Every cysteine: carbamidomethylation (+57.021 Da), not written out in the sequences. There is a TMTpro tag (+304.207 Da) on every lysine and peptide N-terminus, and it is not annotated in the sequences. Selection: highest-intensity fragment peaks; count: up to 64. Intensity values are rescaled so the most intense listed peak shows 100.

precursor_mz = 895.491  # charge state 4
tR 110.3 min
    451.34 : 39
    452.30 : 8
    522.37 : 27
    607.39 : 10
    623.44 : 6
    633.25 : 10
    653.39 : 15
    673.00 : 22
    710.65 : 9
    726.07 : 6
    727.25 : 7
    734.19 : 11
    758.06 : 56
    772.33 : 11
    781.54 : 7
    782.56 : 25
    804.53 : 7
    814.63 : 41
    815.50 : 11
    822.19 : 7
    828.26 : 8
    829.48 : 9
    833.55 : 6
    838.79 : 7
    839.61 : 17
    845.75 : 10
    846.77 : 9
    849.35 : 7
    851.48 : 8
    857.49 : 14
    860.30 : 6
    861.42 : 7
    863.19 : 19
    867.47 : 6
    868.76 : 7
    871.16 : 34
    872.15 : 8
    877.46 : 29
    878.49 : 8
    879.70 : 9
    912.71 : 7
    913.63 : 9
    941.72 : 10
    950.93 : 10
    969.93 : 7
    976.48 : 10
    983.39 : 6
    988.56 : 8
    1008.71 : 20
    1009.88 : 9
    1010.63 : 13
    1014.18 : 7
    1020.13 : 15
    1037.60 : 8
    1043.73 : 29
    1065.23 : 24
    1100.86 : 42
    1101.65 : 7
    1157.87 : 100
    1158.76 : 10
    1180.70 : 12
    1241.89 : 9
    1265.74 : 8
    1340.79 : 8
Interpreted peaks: 451.34 (y1 +K), 522.37 (y2 +A), 653.39 (y3 +M), 1010.63 (y6 +LDE), 1265.74 (y9 +PAS), 726.07 (y11++ +AN), 976.48 (y15++), 829.48 (b5), 623.44 (b9++), 673.00 (b10++ +V), 758.06 (b12++ +GI), 814.63 (b13++ +I), 871.16 (b14++ +I), 950.93 (b15++ +C), 1008.71 (b16++ +D), 1065.23 (b17++ +I), 1100.86 (b18++ +A), 1157.87 (b19++ +N), 1241.89 (b21++ +PA), 782.56 (y4 or y12++), 452.30 (y1 M+1)
Interpretation: LGRPTLSSEVGIIICDIANPASLDEMAK (confident, 99%)
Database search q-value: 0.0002
Organism: Homo sapiens
Neutral mass: 3577.935 Da
Order not fixed by the main ion series: L1-T5, L6-E9, G11-I12, P20-A21, L23-E25

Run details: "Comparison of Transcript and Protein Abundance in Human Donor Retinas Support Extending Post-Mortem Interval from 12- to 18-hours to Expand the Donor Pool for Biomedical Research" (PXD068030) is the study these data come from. The sample derives from Homo sapiens. Digestion of the proteins employed trypsin. MS instrument: Orbitrap Eclipse | fragmentation: CID. Expect fragment mass errors of up to 0.5 m/z.